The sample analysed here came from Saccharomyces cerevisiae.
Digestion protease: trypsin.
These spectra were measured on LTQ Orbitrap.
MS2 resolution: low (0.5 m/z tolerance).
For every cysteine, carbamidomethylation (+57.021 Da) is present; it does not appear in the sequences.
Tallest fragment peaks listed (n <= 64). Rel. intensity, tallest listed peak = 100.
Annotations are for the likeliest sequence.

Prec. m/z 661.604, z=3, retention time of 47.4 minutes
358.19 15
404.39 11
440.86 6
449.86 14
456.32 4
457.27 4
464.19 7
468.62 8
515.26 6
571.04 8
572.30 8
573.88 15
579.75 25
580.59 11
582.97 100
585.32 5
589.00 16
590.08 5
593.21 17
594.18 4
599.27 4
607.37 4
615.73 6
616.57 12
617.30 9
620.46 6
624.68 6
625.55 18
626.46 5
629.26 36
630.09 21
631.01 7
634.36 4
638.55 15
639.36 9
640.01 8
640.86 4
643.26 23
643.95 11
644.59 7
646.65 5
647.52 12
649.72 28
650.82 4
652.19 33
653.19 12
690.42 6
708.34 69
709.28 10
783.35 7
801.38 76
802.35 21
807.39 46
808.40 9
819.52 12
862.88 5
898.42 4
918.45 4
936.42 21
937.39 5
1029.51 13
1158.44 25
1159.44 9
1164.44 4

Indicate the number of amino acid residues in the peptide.
Peptide length = 17 residues.

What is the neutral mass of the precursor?
With 1.00728 as the proton mass, (m/z − 1.00728) × 3 = 1981.790 Da.

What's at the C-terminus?
Lysine (K).

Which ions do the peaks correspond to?
y10(2+) (582.97), b7-H2O (801.38), y6 (708.34), y7 (807.39), b11-H2O(2+) (629.26), b10-H2O(2+) (579.75), y8 (936.42), y5 (593.21), b10(2+) (589.00), y10-H2O(2+) (573.88), b11(2+) (638.55), b8-H2O(2+) (449.86), y11(2+) (647.52), y14(2+) or b7 (819.52), y7(2+) (404.39), y6 M+1 (709.28), y7 M+1 (808.40), y8(2+) (468.62), y4 (464.19), b9-H2O(2+) (515.26), b6 (690.42), y8 M+1 (937.39), b5-H2O (585.32), y15(2+) (862.88), b8-H2O (898.42), b4-H2O (456.32), y10 (1164.44), y5 M+1 (594.18)

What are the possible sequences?
#1 EESKESEPMEVDEDDSK (prob. 0.99)